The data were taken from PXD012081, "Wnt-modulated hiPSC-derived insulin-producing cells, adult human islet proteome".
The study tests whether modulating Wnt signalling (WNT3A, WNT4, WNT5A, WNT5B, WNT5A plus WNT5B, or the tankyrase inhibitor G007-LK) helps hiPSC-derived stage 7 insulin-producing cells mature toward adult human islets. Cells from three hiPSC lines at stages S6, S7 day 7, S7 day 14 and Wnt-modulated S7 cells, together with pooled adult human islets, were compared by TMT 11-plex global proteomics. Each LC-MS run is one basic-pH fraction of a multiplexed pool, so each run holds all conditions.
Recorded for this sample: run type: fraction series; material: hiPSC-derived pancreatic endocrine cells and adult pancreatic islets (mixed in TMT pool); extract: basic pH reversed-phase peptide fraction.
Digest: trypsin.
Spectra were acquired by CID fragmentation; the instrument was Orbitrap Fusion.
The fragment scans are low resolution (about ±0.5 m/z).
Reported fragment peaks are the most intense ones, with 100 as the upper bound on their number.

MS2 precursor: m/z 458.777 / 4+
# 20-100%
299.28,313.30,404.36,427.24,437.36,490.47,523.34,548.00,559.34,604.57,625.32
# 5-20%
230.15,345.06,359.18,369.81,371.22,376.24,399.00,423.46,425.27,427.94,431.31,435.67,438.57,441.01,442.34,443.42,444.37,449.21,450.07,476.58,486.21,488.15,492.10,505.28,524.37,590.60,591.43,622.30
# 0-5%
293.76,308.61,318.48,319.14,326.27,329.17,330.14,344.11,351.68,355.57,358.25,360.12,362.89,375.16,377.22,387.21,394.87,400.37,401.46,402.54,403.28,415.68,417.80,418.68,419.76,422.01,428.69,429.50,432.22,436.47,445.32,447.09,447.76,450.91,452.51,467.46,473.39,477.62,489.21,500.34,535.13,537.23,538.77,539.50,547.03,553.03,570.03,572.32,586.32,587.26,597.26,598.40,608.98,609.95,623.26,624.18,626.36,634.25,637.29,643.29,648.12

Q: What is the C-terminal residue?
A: Lysine [K].

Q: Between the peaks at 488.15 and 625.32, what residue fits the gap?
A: Spacing 137.17 -> histidine (H), residue mass 137.06.

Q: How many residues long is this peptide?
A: Residue count: 9.

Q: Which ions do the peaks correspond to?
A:
y1 +K(tmt)	376.24
y2 +F	523.34
y3 +V	622.30
y4 2+ +K(tmt)	490.47
y5 2+ +D	548.00
y6 2+ +I	604.57
y7 3+ +H	449.21
y8 3+ +E	492.10
b1 +(tmt)-E	359.18
b2 +E	488.15
b3 +H	625.32
b3 2+	313.30
b4 2+ +I	369.81
b5 2+ +D	427.24
b6 3+ +K(tmt)	404.36
b7 3+ +V	437.36
b1 iso1	360.12
y1 iso1	377.22
b2 iso1	489.21
y2 iso1	524.37
y3 iso1	623.26
b3 iso1	626.36

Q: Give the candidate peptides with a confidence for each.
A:
1) (tmt)-EEHIDK(tmt)VFK(tmt)	99%

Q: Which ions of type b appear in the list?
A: b1, b2, b3, b4, b5, b6 and b7.